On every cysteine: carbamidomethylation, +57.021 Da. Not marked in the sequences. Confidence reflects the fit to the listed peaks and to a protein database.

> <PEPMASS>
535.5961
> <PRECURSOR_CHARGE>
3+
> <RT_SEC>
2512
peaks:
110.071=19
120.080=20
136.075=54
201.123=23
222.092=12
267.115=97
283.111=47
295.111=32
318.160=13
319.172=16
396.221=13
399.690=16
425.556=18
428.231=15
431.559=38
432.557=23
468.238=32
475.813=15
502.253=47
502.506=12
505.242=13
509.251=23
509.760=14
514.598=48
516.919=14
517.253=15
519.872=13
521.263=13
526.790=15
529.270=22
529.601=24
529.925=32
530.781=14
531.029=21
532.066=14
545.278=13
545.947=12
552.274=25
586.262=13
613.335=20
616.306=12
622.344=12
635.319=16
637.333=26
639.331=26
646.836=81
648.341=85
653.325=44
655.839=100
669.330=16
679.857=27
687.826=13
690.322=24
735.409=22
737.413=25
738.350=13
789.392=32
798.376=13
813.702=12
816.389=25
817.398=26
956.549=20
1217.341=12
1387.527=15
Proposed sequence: MYPGLQVYTFTER, fairly high, 90%
Formula: C74H109N17O21S
Monoisotopic mass: 1603.7705 Da
Precursor mass error: -2.5 ppm
Share of listed intensity explained: 41%
Bonds covered: 5 of 12
Observed mass: 1603.766 Da
Peak identities: 552.27 -> y4, 653.33 -> y5, 816.39 -> y6, 655.84 -> y11++, 295.11 -> b2, 690.32 -> b6, 789.39 -> b7, 635.32 -> y5-H2O, 318.16 -> y5-H2O++, 798.38 -> y6-H2O, 399.69 -> y6-H2O++, 646.84 -> y11-H2O++, 267.12 -> a2, 529.93 -> precursor-NH3+++, 396.22 -> int(PGLQ), 120.08 -> imm F, 136.08 -> imm Y, 817.40 -> y6 M+1

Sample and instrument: Experimental condition: run type: standard. These are HCD spectra. Origin: chemical peptide synthesis.